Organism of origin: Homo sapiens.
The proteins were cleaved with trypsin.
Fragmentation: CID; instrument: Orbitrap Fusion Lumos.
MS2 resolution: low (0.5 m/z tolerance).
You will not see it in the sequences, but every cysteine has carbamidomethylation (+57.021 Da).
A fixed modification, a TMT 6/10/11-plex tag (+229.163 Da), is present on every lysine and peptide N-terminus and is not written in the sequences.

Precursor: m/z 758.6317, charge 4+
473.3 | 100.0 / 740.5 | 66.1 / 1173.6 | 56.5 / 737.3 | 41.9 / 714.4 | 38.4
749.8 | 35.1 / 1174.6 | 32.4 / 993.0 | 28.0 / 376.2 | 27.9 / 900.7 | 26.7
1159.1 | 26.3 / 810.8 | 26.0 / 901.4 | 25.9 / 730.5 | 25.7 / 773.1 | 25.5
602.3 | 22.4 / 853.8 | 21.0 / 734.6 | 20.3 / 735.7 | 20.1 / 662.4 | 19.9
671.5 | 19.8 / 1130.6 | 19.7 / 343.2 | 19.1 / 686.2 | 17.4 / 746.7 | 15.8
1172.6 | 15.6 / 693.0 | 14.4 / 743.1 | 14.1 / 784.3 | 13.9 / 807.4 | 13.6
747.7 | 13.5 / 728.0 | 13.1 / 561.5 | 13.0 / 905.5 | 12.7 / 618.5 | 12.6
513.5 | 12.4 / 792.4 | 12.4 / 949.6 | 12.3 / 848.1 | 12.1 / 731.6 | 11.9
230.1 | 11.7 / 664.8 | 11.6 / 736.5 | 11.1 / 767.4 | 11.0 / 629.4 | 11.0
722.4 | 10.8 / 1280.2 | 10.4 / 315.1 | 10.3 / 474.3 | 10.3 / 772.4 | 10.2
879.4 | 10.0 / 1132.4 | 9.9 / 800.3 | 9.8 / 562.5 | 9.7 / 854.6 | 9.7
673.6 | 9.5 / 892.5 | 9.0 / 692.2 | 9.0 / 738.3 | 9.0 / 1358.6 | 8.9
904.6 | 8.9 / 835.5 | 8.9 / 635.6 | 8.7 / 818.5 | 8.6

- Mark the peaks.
  376.2 (y1 +K), 473.3 (y2 +P), 602.3 (y3 +E), 772.4 (y5 +GL), 767.4 (y12(2+)), 629.4 (b9(2+)), 664.8 (b10(2+) +A), 714.4 (b11(2+) +V), 749.8 (b12(2+) +A), 807.4 (b13(2+) +D), 993.0 (b17(2+)), 1130.6 (b19(2+) +FQ), 1159.1 (b20(2+) +G), 1280.2 (b22(2+) +LE), 900.7 (y6 or b15(2+)), 474.3 (y2 M+1)

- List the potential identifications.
  AHM[Oxidation]NVDIACAVADGENAFQGLEPK
Confidence: high, 99%